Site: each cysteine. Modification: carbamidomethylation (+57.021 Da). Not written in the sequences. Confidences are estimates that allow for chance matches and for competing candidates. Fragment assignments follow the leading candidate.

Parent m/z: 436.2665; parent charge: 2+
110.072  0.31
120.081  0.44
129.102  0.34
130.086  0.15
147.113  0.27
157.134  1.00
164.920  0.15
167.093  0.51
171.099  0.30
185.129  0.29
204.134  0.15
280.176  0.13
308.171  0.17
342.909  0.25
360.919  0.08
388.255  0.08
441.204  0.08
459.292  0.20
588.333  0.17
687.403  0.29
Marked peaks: 147.113 (y1); 588.333 (y5); 687.403 (y6); 185.129 (b2); 129.102 (y1-H2O); 130.086 (y1-NH3); 157.134 (a2)
Top candidate: LAVQALEK
Confidence in the match: very weak, 25%
Runners-up: other - moderate, 75%

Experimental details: The specimen is from Rattus norvegicus. Experimental condition: method: nanoLC-MS/MS, data-dependent acquisition, label-free. Digestion protease: trypsin.